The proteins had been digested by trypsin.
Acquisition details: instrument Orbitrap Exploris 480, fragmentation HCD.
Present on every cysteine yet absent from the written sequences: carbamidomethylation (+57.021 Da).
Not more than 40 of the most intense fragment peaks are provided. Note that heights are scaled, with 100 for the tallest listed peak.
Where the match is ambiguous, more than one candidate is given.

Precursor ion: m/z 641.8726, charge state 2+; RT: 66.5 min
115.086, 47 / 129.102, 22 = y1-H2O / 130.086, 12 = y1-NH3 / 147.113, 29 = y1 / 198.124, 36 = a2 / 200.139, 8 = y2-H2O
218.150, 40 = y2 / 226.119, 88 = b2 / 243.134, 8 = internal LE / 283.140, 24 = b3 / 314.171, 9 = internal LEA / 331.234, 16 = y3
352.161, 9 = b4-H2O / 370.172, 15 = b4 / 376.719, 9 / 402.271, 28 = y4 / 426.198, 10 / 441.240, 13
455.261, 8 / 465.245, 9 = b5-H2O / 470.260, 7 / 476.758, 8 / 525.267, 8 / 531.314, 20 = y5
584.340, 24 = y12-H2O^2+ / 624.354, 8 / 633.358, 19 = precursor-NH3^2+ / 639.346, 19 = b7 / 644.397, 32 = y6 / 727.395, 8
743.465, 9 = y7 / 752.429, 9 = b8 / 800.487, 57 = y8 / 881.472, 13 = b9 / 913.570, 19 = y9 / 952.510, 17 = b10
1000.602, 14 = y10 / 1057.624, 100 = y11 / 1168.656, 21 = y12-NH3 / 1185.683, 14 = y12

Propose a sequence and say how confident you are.
PQGSLGVLEALAK
Reliability: secure, 99%

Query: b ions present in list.
b2, b3, b4, b7, b8, b9 and b10.